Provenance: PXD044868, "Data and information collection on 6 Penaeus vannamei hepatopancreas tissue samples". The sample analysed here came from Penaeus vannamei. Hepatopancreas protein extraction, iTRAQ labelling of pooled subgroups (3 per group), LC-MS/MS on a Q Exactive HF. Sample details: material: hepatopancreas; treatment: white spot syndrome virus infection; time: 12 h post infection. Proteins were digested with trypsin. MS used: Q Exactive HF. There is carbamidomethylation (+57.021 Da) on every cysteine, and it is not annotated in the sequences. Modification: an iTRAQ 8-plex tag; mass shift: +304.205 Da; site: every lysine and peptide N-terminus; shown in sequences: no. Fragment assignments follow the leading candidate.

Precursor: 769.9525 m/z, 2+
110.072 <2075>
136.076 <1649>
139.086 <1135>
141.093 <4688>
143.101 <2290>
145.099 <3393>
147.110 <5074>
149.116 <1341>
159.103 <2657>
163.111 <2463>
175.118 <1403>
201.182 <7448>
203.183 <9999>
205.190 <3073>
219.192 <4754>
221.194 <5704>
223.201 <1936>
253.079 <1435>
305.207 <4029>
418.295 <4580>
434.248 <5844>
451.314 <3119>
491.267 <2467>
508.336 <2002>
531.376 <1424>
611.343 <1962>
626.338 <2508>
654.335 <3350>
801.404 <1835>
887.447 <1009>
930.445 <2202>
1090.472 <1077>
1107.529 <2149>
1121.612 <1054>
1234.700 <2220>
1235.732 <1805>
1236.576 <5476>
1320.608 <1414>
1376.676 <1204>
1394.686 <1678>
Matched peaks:
  451.314 y_1 +K
  508.336 y_2 +G
  1121.612 y_8
  418.295 b_1 +I
  531.376 b_2 +I
Peptide call: IIQEAGDGK 90%
Molecular formula: C53[13C]14H115N17[15N]2O21 | Theoretical neutral mass: 1537.8925 Da | Precursor mass error: -1.4 ppm | Protein's organism: Penaeus vannamei